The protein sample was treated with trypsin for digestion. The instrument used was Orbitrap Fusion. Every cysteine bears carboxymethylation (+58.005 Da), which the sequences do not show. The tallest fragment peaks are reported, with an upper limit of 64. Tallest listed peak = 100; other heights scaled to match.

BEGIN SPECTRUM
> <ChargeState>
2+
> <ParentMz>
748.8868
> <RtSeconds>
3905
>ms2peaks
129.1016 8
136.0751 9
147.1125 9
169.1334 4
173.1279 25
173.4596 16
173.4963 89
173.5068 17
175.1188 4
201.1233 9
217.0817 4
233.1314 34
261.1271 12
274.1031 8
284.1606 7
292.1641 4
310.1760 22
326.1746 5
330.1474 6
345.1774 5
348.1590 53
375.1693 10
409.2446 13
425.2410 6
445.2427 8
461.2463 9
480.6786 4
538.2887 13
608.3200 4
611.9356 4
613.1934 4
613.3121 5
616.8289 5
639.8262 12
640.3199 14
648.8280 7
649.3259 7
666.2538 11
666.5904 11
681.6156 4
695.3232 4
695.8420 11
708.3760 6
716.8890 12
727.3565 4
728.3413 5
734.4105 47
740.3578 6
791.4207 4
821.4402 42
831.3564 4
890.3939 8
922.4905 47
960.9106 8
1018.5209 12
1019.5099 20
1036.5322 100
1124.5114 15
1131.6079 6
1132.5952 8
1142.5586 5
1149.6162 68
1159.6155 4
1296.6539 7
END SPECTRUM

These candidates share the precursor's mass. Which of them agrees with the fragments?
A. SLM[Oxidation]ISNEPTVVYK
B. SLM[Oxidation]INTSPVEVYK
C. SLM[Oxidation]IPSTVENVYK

B. Per candidate, the matched b and y ions number 10 for A, 14 for B and 10 for C.

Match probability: 99%
Assignments:
y1-H2O 129.1016
Imm-Y 136.0751
y1 147.1125
a2 173.1279
b2 201.1233
int LM[Oxidation]-CO 233.1314
int LM[Oxidation] 261.1271
b3-CH4SO 284.1606
y2-H2O 292.1641
y2 310.1760
b3-H2O 330.1474
b3 348.1590
int M[Oxidation]IN 375.1693
y3 409.2446
int PVEV 425.2410
b4 461.2463
y4 538.2887
y11-CH4SO^2 616.8289
y11-H2O^2 639.8262
y11-NH3^2 640.3199
y11^2 648.8280
y11^2 iso1 649.3259
parent-CH4SO^2 716.8890
y6 734.4105
y7 821.4402
y8 922.4905
y9-H2O 1018.5209
y9-NH3 1019.5099
y9 1036.5322
y10-H2O 1131.6079
y10-NH3 1132.5952
y10 1149.6162
y11 1296.6539